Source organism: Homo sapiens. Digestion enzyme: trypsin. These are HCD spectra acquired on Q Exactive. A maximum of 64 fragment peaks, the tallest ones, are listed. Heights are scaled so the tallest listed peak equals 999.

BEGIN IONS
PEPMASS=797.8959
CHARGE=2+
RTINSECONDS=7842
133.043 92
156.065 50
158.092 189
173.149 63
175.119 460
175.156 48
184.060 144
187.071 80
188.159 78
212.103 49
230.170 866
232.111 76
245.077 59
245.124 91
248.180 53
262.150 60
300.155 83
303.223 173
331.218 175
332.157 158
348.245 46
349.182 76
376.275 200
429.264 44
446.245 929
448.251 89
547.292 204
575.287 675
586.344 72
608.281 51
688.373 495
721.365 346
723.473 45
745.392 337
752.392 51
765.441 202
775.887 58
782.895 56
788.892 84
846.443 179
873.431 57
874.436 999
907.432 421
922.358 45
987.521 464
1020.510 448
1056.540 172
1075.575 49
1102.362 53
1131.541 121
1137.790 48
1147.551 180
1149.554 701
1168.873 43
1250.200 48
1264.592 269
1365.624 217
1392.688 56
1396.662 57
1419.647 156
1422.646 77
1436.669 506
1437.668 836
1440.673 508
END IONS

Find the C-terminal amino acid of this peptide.
The residue is arginine (R).

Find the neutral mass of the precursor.
Taking the proton mass 1.00728 off the m/z and then multiplying by 2 gives 1593.777 Da.

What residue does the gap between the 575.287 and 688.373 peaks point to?
Gap of 113.086 observed, consistent with residue mass 113.084 for leucine or isoleucine (L/I).

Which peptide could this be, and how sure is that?
1. [+229.1629]-TDEIGEIC[+57.0215]VSSR, 90%

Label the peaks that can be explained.
133.043 [imm. C(cam)], 158.092 [y1-NH3], 175.119 [y1], 187.071 [int. GE], 230.170 [tag ion], 245.077 [int. DE], 245.124 [y2-NH3], 262.150 [y2], 300.155 [int. EIG], 303.223 [a1], 331.218 [b1], 332.157 [y3-NH3], 349.182 [y3], 446.245 [b2], 448.251 [y4], 547.292 [a3], 575.287 [b3], 608.281 [y5], 688.373 [b4], 721.365 [y6], 745.392 [b5], 788.892 [precursor-H2O++], 846.443 [a6], 874.436 [b6], 907.432 [y8], 987.521 [b7], 1020.510 [y9], 1131.541 [y10-H2O], 1147.551 [b8], 1149.554 [y10], 1264.592 [y11]

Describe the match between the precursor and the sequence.
Error -6.2 ppm vs. calculated m/z 797.9008.

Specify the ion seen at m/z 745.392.
It is b5 at m/z 745.392: the first 5 residues (TDEIG), charge 1+.

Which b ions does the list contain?
b1, b2, b3, b4, b5, b6, b7 and b8.